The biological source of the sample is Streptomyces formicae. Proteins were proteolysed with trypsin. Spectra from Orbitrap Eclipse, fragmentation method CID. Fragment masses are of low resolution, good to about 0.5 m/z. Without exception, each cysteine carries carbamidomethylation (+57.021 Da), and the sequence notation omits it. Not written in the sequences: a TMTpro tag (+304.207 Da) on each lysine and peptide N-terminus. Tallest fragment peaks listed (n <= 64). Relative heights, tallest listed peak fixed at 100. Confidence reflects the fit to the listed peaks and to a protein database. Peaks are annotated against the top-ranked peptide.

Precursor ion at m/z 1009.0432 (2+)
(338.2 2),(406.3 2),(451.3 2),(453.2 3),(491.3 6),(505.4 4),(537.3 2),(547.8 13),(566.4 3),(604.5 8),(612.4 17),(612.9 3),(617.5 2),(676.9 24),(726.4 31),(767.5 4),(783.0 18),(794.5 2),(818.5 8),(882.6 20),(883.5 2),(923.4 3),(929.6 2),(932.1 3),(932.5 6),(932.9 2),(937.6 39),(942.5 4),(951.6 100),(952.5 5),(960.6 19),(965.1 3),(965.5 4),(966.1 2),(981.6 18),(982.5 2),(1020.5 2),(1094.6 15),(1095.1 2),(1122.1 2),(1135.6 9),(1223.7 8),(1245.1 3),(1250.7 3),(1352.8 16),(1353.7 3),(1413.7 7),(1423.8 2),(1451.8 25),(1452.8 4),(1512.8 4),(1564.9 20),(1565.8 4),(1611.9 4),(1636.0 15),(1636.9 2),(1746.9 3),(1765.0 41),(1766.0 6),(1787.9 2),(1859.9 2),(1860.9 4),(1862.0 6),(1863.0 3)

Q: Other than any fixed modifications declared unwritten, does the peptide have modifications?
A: The answer is no.

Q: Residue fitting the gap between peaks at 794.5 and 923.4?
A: The gap is 128.9, which matches glutamate (E), residue mass 129.0.

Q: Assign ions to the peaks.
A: {"y4+": 453.2, "y5+": 566.4, "y7+": 794.5, "y8+": 923.4, "y10+": 1135.6, "y11+": 1250.7, "y12+": 1413.7, "y13+": 1512.8, "y14+": 1611.9, "b1+": 406.3, "b2+": 505.4, "b3+": 604.5, "b4+": 767.5, "b5+": 882.6, "b6+": 981.6, "b7+": 1094.6, "b8+": 1223.7, "b9+": 1352.8, "b10+": 1451.8, "b11+": 1564.9, "b12+": 1636.0, "b13+": 1765.0, "b14++": 951.6, "b13-H2O+": 1746.9, "a10+": 1423.8, "b5+ isotope": 883.5, "b6+ isotope": 982.5, "b9+ isotope": 1353.7, "b10+ isotope": 1452.8, "b11+ isotope": 1565.8, "b12+ isotope": 1636.9, "b13+ isotope": 1766.0}

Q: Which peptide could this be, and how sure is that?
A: TVVYDVLEEVIAEHP
Chance of being right: 99%
Alternative assignments: none close

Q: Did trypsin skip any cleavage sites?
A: No site was missed.